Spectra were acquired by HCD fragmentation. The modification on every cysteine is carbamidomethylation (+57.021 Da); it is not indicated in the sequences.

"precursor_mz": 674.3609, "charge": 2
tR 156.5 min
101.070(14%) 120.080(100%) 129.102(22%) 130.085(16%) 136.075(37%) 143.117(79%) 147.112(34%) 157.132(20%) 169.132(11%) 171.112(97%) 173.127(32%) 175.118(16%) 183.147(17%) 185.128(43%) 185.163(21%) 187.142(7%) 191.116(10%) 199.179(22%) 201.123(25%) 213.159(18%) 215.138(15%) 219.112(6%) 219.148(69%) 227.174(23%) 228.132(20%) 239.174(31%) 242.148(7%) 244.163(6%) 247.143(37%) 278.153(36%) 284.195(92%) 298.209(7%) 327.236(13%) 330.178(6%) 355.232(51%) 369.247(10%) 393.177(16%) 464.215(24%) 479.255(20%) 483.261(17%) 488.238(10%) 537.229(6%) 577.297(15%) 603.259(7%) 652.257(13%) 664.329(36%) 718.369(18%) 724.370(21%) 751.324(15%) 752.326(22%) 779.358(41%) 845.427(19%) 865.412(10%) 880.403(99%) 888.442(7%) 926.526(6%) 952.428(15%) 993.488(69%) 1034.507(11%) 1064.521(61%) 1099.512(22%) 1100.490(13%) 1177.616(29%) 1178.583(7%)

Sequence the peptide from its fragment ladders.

The precursor's neutral mass is 1346.707 Da, given m/z 674.3609 and charge 2+.

In the y series, reading runs from the C-terminus and begins at water plus a proton (19.018):
y1 147.112: +128.094 = K
y2 278.153: +131.041 = M
y3 393.177: +115.024 = D
y4 464.215: +71.038 = A
y5 577.297: +113.082 = L/I
y6 664.329: +87.032 = S
y7 779.358: +115.029 = D
y8 880.403: +101.045 = T
y9 993.488: +113.085 = L/I
y10 1064.521: +71.033 = A
y11 1177.616: +113.095 = L/I
From the last y ion to the whole peptide (MH+): 170.10 = maybe A + V, or G + L/I; order not shown

b ions read from the N-terminal end; the starting point is a proton (1.007):
b2 171.112: +170.105 = maybe A + V, or G + L/I; order not shown
b3 284.195: +113.083 = L/I
b4 355.232: +71.037 = A

So far the sequence reads <170.105>LALTDSLADMK, with masses in place of the unread parts. Each L may be isoleucine.

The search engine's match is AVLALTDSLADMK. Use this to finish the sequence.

170.105 = AV (calculated 170.106)
Calculated mass 1346.712 Da; observed 1346.707 Da.

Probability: 99%
Peak labels:
147.112: y1
278.153: y2
393.177: y3
464.215: y4
577.297: y5
664.329: y6
779.358: y7
880.403: y8
993.488: y9
1064.521: y10
1177.616: y11
171.112: b2
284.195: b3
355.232: b4
129.102: y1-H2O
130.085: y1-NH3
488.238: y9-H2O++
143.117: a2
327.236: a4
157.132: internal LA-CO
173.127: internal SL-CO
185.128: internal LA
185.163: internal VL-CO
187.142: internal LT-CO
201.123: internal SL
213.159: internal VL
215.138: internal LT
298.209: internal LAL